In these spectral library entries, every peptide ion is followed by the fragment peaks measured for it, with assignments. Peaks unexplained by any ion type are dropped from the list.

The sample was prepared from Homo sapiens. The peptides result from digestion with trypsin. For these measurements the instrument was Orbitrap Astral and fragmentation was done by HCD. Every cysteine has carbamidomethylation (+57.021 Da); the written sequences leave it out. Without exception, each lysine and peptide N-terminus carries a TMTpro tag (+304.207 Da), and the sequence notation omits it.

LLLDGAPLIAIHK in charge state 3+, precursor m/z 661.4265
110.0711 20 imm. H
173.0550 2 internal-DG
183.1488 20 internal-PL-CO
211.1435 21 internal-PL
229.1174 3 internal-LD
251.1508 3 internal-IH
282.1802 3 internal-APL
286.1385 4 internal-LDG
294.6926 36 y2++
305.2138 13 intact tag
324.2274 7 internal-PLI
351.2336 4 y3++
386.7511 7 y4++
390.3036 5 a1
395.2659 9 internal-APLI
399.2221 2 internal-LLDG
418.2983 15 b1
443.2975 3 y5++
451.3194 62 y1
531.3824 20 b2
548.3634 10 y7++
570.3680 5 y2-H2O
588.3790 57 y2
644.4651 11 b3
701.4630 17 y3
759.4921 18 b4
772.4999 22 y4
816.5141 32 b5
859.5546 10 a6
869.5440 6 b6-H2O
885.5828 5 y5
887.5503 100 b6
1095.7216 7 y7
1097.6890 18 b8
1210.7793 3 b9
1223.7832 2 y9
1281.8104 5 b10
1394.8927 3 b11
Estimated probability: 0.99

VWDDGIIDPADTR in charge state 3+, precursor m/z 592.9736
159.0910 5 imm. W
229.1179 7 internal-ID
276.1653 39 y2
280.1449 8 y5++
288.1160 3 internal-ADT
305.2132 5 intact tag
376.2873 11 a1
404.2823 28 b1
462.2339 6 y4
542.2539 5 y5-NH3
559.2826 100 y5
586.9656 6 precursor-H2O+++
674.3111 14 y6
705.3891 23 b3
787.3939 43 y7
820.4097 17 b4
877.4376 65 b5
990.5178 16 b6
Estimated probability: 0.99

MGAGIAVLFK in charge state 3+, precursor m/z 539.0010
120.0802 32 imm. F
305.2132 11 intact tag
451.3177 64 y1
598.3864 84 y2
621.3309 100 b4
711.4765 18 y3
734.4130 11 b5
805.4541 32 b6
810.5386 15 y4
Estimated probability: 0.99

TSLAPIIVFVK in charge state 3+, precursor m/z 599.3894
120.0810 10 imm. F
183.1483 17 internal-PI-CO
185.1644 6 internal-IV-CO
211.1442 11 internal-PI
213.1586 4 internal-IV
305.2124 5 intact tag
406.2662 8 b1
423.2977 5 internal-PIIV
451.3192 51 y1
493.2964 7 b2
550.3855 36 y2
606.3817 16 b3
677.4155 100 b4
697.4556 31 y3
796.5220 6 y4
859.5547 9 a6
887.5543 64 b6
1000.6355 10 b7
Estimated probability: 0.99